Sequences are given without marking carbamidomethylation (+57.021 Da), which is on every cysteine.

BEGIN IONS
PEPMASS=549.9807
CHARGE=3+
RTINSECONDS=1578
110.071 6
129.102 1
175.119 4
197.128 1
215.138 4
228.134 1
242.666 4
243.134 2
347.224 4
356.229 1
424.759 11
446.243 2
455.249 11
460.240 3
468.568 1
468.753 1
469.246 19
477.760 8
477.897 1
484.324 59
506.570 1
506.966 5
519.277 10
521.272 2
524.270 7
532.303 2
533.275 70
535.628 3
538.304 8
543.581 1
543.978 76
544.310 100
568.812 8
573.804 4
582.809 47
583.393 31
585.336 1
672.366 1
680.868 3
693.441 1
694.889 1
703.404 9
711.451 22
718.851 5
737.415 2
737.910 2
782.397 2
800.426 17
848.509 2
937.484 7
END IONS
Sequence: ELSRVSQHQVPVLR
Probability: 0.99
Other candidates: n/a
PTMs: none
Formula: C71H122N24O21
Calculated monoisotopic mass: 1646.9216 Da
Mass error: -0.8 ppm
Bond coverage: 10 of 13
Residues the ladder does not order: S3-V5, P11-V12
Ion assignments: prec-NH3+++ at 544.31 | prec-H2O+++ at 543.98 | b9++ at 533.28 | y4 at 484.32 | b10++ at 582.81 | y5 at 583.39 | y6 at 711.45 | b8++ at 469.25 | b7 at 800.43 | y7++ at 424.76 | y12++ at 703.40 | b9-H2O++ at 524.27 | b8 at 937.48 | H immonium at 110.07 | y13+++ at 506.97 | b10-H2O++ at 573.80 | y4++ at 242.67 | y1 at 175.12 | a2 at 215.14 | b12++ at 680.87 | b8-H2O++ at 460.24 | y7 at 848.51 | b13++ isotope at 737.91 | y9++ at 532.30 | b13++ at 737.42 | b2 at 243.13 | y6++ at 356.23 | y12-NH3++ at 694.89 | QV internal at 228.13 | VP internal at 197.13 | b6 at 672.37 | b5 at 585.34

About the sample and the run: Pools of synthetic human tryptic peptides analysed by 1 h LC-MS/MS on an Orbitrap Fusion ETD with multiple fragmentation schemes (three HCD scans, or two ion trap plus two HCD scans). Recorded for this sample: run type: standard. Tandem mass spectra were obtained by HCD. Origin: chemical peptide synthesis.